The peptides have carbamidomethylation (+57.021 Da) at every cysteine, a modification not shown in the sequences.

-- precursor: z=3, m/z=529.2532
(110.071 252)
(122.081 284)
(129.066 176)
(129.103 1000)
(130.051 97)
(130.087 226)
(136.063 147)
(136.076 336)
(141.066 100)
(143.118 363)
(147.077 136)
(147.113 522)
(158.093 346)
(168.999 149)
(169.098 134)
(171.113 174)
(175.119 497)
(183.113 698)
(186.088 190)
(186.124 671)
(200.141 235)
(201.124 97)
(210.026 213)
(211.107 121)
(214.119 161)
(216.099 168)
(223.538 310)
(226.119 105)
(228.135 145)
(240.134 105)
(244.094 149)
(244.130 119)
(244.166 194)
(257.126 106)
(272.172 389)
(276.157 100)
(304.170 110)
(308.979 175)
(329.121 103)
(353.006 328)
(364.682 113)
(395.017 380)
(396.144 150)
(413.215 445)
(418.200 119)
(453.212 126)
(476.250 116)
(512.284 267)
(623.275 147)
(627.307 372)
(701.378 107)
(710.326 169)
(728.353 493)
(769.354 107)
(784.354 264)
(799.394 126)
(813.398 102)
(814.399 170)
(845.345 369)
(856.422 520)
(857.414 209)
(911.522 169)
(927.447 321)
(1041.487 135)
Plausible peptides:
1) QVENTSAGATDVHEK, 0.99
Mods: none
Chemical formula: C64H104N20O27
Precursor mass error: -0.1 ppm
Cleavages seen: 10 of 14
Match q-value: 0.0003
Protein's organism: Saccharomyces cerevisiae
Precursor neutral mass: 1584.738 Da
Peak labels:
110.071,imm(H)
129.103,y1-H2O+
130.087,y1-NH3+
147.113,y1+
200.141,a2+
211.107,b2-NH3+
216.099,internal-SAG
228.135,b2+
276.157,y2+
364.682,y6++
413.215,y3+
453.212,b4-H2O+
512.284,y4+
627.307,y5+
728.353,y6+
769.354,b8-H2O+
799.394,y7+
856.422,y8+
927.447,y9+

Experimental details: Species listed for the study: Chlamydomonas reinhardtii and Saccharomyces cerevisiae. Recorded for this sample: material: cell lysate; medium: full medium with 2% glucose; extract: GFP-Trap co-immunoprecipitation, on-bead tryptic digest. For digestion, trypsin was used. Spectra from Q Exactive HF. Fragment m/z values are singly charged equivalents where a charge could be assigned, and as recorded otherwise.